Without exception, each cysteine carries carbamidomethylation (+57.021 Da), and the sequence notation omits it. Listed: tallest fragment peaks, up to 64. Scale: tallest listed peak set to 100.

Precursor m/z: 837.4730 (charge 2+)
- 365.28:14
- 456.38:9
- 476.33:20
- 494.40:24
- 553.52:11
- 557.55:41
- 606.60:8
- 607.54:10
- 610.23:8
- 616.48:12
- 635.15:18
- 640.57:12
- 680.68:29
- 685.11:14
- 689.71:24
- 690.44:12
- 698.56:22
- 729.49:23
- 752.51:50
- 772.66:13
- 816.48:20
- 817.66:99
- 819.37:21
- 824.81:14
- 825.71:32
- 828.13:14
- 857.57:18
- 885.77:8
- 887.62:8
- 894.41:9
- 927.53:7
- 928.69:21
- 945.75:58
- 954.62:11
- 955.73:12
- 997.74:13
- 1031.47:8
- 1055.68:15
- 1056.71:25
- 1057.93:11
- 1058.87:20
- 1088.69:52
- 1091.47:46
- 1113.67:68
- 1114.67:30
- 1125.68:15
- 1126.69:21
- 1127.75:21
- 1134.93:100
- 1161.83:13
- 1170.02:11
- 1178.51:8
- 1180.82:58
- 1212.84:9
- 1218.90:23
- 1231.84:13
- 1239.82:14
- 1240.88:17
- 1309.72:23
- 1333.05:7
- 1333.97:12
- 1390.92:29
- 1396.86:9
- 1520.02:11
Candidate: GLIGDCIQPIIEPIK(+8.01) (high)
Chemical formula: C69[13C]6H128N16[15N]2O22S
Matched intensity: 38%
Bonds covered: 12 of 14
From protein: Uncharacterized protein (NWMN_0141, A0A0H3KA49)
Precursor neutral mass: 1672.931 Da
Matched peaks: 365.28 is y3, 494.40 is y4, 607.54 is y5, 817.66 is y7, 945.75 is y8, 1058.87 is y9, 1218.90 is y10, 610.23 is y10²⁺, 1333.97 is y11, 1390.92 is y12, 752.51 is y13²⁺, 456.38 is b5, 616.48 is b6, 729.49 is b7, 857.57 is b8, 954.62 is b9, 1180.82 is b11, 1309.72 is b12, 1520.02 is b14, 927.53 is y8-H2O, 928.69 is y8-NH3

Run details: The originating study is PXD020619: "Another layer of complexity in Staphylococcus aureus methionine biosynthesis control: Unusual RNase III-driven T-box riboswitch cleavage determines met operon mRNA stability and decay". Material from Staphylococcus aureus subsp. aureus str. Newman was analysed. Sample conditions: strain: Newman; material: cells; medium: chemically defined medium without methionine; treatment: methionine addition after methionine deprivation; dose: 10 mM methionine. Digestion was done with trypsin. Fragment m/z values are accurate only to about 0.5.